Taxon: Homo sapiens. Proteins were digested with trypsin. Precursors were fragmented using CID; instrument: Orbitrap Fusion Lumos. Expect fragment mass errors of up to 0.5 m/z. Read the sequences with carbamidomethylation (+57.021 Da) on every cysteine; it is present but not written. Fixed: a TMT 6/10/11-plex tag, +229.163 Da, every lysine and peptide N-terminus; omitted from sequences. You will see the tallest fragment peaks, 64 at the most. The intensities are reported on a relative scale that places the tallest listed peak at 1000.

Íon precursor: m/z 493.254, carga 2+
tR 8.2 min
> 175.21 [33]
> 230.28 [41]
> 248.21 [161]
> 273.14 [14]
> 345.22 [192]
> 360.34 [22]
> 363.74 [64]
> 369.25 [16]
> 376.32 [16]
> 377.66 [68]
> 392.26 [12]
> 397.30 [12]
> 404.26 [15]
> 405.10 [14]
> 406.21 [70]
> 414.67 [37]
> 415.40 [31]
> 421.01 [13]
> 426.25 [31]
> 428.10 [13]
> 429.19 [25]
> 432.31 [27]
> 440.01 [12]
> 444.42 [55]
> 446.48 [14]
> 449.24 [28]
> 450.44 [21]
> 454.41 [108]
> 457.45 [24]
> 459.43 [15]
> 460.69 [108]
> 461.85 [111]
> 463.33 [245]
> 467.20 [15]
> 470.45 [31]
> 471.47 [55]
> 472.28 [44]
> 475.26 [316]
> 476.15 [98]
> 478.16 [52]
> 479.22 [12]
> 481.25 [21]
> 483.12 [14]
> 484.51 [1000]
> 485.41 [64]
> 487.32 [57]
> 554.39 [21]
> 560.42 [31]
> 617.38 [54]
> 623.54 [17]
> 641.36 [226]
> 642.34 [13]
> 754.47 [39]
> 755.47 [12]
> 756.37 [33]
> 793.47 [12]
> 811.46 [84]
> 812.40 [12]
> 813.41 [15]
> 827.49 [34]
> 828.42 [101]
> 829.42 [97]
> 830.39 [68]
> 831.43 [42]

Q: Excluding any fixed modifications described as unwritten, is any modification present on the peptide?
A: Nope.

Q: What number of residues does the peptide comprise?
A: 7 residues long.

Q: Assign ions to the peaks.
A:
175.21  y1+
426.25  y4+
554.39  y5+
641.36  y6+
345.22  b1+
432.31  b2+
560.42  b3+
617.38  b4+
754.47  b5+
811.46  b6+
484.51  precursor-H2O++
642.34  y6+ iso1
755.47  b5+ iso1
812.40  b6+ iso1

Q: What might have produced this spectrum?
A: DSQGHGR
Conf.: 0.98
Lower-ranked matches: none in contention

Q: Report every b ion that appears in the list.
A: b1, b2, b3, b4, b5 and b6.